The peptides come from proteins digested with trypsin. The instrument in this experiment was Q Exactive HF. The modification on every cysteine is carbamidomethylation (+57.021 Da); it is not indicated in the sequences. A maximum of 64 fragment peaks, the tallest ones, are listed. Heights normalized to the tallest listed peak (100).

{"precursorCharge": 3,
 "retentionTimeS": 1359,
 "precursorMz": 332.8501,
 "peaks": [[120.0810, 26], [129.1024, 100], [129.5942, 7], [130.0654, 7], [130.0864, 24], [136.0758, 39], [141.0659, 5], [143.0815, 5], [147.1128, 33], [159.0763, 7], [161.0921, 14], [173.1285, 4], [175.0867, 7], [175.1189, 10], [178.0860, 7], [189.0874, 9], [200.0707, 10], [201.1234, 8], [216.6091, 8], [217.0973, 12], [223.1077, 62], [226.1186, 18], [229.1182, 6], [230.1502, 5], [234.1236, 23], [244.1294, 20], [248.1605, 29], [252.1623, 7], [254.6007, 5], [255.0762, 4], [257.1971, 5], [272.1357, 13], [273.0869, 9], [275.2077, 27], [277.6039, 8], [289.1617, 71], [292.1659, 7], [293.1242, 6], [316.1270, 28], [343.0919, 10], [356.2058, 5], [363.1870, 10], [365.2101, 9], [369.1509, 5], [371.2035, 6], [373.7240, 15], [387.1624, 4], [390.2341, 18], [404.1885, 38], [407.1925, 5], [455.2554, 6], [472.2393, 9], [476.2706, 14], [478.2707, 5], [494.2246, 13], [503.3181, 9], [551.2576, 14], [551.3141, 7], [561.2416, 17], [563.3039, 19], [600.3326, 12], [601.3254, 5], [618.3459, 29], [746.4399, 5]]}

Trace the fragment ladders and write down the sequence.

The uncharged mass of the precursor at m/z 332.8501 (3+) is 995.528 Da.

y series (read from the C-terminus; start 19.018, water plus a proton):
y1 147.1128: +128.0950 = K
y2 275.2077: +128.0949 = K
y3 390.2341: +115.0264 = D
y4 503.3181: +113.0840 = L/I
y5 618.3459: +115.0278 = D
y6 746.4399: +128.0940 = K
Last y ion to MH+: 250.10 = possibly S + Y (order not shown)

Putting the steps together: [gap 250.10]KDLDKK. This is not a full sequence. Leu and Ile weigh the same, so both are written L.

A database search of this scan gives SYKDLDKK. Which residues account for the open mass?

250.10 Da is SY, whose residues add up to 250.095.
Total: 995.529 Da calculated, 995.528 Da from the precursor.

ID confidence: confident
Marked peaks:
129.10 → y1-18
129.59 → y2-17^2+
130.09 → y1-17
136.08 → immonium Y
147.11 → y1
223.11 → a2
252.16 → y4^2+
257.20 → y2-18
275.21 → y2
365.21 → y6-17^2+
373.72 → y6^2+
390.23 → y3
407.19 → int(YKD)
455.26 → y7^2+
472.24 → int(KDLD)
494.22 → b4
503.32 → y4
600.33 → y5-18
618.35 → y5
746.44 → y6